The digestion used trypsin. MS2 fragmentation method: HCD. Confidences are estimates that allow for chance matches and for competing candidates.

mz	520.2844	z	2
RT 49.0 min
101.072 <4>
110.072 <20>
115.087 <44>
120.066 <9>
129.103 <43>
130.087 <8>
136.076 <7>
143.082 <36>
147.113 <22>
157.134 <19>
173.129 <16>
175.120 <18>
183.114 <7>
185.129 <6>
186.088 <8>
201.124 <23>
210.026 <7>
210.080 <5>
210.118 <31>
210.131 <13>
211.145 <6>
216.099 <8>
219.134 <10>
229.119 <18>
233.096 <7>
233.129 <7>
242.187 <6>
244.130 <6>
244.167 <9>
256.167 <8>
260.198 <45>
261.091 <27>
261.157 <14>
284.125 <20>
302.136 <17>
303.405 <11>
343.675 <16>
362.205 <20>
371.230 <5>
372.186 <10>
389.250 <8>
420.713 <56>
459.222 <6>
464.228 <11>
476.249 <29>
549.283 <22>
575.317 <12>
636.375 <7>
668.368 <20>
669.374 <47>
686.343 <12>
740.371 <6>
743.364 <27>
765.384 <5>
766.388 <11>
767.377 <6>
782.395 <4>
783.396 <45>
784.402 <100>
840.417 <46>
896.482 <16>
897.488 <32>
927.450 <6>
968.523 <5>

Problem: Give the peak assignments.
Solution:
175.120 → y1
669.374 → y5
784.402 → y6
897.488 → y7
968.523 → y8
143.082 → b2
256.167 → b3
767.377 → y6-NH3
476.249 → y8-NH3++
115.087 → a2
136.076 → immonium Y

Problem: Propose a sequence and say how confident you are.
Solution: AALN(deam)AFLYR
Reliability: high
Competing matches: none in contention